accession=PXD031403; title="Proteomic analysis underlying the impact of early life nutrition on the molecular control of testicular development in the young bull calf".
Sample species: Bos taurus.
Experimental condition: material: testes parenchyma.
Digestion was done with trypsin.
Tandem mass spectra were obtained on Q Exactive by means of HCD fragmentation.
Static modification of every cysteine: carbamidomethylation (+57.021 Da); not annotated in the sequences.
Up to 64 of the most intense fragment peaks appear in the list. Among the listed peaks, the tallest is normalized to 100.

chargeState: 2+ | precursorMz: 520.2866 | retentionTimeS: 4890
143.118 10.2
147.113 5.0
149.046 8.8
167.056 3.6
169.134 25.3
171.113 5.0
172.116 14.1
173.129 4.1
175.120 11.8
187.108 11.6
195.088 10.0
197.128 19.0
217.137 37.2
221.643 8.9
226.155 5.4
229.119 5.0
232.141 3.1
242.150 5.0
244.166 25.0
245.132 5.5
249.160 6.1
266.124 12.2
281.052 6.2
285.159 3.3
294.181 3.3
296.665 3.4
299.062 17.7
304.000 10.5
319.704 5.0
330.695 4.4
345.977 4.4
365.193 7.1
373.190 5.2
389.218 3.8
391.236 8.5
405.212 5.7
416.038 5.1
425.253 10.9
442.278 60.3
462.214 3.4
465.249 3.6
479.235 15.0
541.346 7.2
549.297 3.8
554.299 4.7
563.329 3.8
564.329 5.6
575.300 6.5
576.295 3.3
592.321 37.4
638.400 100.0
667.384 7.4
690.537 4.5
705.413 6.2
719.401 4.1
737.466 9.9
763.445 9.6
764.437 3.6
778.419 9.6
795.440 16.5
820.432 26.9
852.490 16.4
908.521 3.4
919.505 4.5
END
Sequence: MIQIYFPK (firm)
PTMs: none
Formula: C51H78N10O11S
Explained intensity: 18%
From protein: Small ribosomal subunit protein mS22 (MRPS22, P82649)
Residues: 191-198
Organism: Bos taurus
Ion assignments:
147.113: y1
217.137: a2
226.155: y2-H2O
244.166: y2
245.132: b2
373.190: b3
391.236: y3
554.299: y4
667.384: y5
778.419: y6-NH3
795.440: y6
908.521: y7
Looks chimeric with: GHAVNLLDVPVPVAR, charge 3, m/z 519.64; its peaks: y1 175.120, b2 195.088, b3 266.124, b4 365.193, y4 442.278, b5 479.235, y5 541.346, b6 592.321, y6 638.400, y7 737.466, b8 820.432, y8 852.490, b9 919.505